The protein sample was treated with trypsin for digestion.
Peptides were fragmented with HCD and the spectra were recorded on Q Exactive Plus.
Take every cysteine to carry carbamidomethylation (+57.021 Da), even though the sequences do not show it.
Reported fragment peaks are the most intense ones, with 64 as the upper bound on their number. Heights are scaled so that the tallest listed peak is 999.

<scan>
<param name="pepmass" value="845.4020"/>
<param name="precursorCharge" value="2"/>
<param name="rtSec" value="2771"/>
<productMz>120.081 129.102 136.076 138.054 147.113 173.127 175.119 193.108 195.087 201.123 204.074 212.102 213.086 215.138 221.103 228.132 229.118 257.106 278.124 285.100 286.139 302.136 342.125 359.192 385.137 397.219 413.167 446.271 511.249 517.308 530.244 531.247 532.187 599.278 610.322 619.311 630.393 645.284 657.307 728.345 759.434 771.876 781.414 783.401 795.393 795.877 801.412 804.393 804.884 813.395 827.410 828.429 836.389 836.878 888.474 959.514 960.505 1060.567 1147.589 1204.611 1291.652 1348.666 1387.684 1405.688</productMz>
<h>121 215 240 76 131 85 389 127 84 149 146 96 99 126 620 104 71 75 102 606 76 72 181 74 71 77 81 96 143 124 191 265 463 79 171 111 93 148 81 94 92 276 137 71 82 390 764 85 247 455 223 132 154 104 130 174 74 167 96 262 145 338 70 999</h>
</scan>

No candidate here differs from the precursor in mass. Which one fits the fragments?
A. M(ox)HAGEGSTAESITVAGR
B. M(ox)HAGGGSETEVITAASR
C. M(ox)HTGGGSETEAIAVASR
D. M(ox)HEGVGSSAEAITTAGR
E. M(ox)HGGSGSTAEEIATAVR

Which one? E, M(ox)HGGSGSTAEEIATAVR.

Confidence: highly likely
Identified fragments:
y1+ +R 175.119
y4+ +TAV 446.271
y5+ +A 517.308
y6+ +I 630.393
y7+ +E 759.434
y8+ +E 888.474
y9+ +A 959.514
y10+ +T 1060.567
y11+ +S 1147.589
y12+ +G 1204.611
y13+ +S 1291.652
y14+ +G 1348.666
y15+ +G 1405.688
y16++ +H 771.876
b2+ +M(ox)H 285.100
b3+ +G 342.125
y15-H2O+ 1387.684
b2-CH4SO+ 221.103
b3-CH4SO+ 278.124
a2+ 257.106
prec-CH4SO++ 813.395
prec-H2O++ 836.389
prec-NH3++ 836.878
internal-TAE 302.136